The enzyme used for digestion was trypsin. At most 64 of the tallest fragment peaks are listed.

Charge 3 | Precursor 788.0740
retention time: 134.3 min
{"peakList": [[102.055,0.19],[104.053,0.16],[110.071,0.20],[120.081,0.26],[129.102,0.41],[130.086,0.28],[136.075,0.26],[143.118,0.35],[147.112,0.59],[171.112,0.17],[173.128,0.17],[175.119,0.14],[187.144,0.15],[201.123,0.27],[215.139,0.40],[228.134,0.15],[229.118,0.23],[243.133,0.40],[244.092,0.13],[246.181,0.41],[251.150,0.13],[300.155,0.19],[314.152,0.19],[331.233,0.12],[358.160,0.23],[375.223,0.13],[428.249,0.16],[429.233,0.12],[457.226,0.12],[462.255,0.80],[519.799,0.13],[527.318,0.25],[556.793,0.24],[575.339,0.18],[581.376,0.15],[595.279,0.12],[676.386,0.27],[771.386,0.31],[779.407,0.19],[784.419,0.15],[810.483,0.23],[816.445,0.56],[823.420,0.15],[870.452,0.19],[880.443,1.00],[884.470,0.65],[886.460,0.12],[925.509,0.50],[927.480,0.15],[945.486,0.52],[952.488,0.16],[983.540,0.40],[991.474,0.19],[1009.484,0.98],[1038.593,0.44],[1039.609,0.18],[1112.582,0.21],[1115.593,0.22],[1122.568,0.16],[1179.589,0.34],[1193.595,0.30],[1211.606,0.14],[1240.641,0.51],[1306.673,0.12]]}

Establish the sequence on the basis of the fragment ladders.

The precursor's neutral mass is 2361.200 Da, given m/z 788.0740 and charge 3+.

Take water plus a proton (19.018) as the start and read the y series from the C-terminus:
y1 147.112: +128.094 = K
y2 246.181: +99.069 = V
y3 375.223: +129.042 = E
y4 462.255: +87.032 = S
y5 575.339: +113.084 = L/I
y6 676.386: +101.047 = T
y7 823.420: +147.034 = M(+15.99)
y8 880.443: +57.023 = G
y9 1009.484: +129.041 = E
y10 1122.568: +113.084 = L/I
y11 1179.589: +57.021 = G
Whole peptide (MH+) minus the last y ion: 1182.62 = a gap of unknown composition

From a start of one proton (1.007), the b ions read from the N-terminal end:
b2 243.133: +242.126 = perhaps E + L/I, or K + N (order unknown)
b3 358.160: +115.027 = D
b4 457.226: +99.066 = V
b? 771.386: +314.160 = perhaps K + W (order unknown)
b? 884.470: +113.084 = L/I
b? 983.540: +99.070 = V
b? 1112.582: +129.042 = E
b? 1240.641: +128.059 = perhaps Q, or A + G (order unknown)

b 1112.582 plus y 1179.589 differs from the neutral mass plus two protons by 71.04 = A

Result: <gap 242.126>DV<gap 314.160>LVEAGLEGM(+15.99)TLSEVK, incomplete where a mass is shown. Mass does not tell L from I, so L stands for either.

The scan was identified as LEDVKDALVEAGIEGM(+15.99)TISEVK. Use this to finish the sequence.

242.126 Da is LE, whose residues add up to 242.127.
314.160 Da is KDA, whose residues add up to 314.159.
Whole peptide: calculated 2361.199 Da, measured 2361.200.

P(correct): 0.99
Fragment assignments: 102.055 immonium E, 104.053 immonium M, 129.102 y1-H2O, 130.086 y1-NH3, 143.118 int GI-CO, 147.112 y1, 171.112 int GI, 173.128 int IS-CO, 201.123 int IS, 215.139 a2, 229.118 int VE, 243.133 b2, 246.181 y2, 300.155 int DAL, 358.160 b3, 375.223 y3, 428.249 int KDAL, 429.233 a4, 457.226 b4, 462.255 y4, 556.793 b10²⁺, 575.339 y5, 676.386 y6, 771.386 b7, 816.445 y8-CH4SO, 823.420 y7, 880.443 y8, 884.470 b8, 945.486 y9-CH4SO, 983.540 b9, 991.474 y9-H2O, 1009.484 y9, 1112.582 b10, 1115.593 y11-CH4SO, 1122.568 y10, 1179.589 y11, 1240.641 b12